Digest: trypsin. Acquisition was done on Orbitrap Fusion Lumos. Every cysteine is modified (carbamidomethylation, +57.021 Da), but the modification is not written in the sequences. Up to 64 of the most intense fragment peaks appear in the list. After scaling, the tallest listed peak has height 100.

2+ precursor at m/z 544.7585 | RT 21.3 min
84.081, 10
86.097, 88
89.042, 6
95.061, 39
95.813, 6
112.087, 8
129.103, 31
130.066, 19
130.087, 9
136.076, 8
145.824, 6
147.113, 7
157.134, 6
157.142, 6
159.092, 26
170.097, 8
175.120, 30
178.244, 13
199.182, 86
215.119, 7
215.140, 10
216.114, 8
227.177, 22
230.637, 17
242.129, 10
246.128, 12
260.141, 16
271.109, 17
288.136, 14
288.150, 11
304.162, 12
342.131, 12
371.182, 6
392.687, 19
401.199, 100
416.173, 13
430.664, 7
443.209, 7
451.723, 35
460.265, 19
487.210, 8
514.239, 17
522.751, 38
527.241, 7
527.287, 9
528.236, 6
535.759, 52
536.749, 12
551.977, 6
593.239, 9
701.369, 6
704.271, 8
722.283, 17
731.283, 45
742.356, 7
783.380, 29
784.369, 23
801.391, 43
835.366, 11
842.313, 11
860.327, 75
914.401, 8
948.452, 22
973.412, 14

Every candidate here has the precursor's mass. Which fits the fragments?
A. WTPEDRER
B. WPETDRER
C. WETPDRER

Candidate A.

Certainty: 0.99
Fragment assignments: y(1) 175.120, y(2) 304.162, y(3) 460.265, y(4)^2+ 288.150, y(6) 801.391, y(6)^2+ 401.199, y(7)^2+ 451.723, b(2) 288.136, b(7) 914.401, y(6)-H2O 783.380, y(6)-NH3 784.369, y(6)-NH3^2+ 392.687, y(7)-NH3^2+ 443.209, a(2) 260.141, precursor-H2O^2+ 535.759, PED internal 342.131, imm. R-NH3 112.087, imm. W 159.092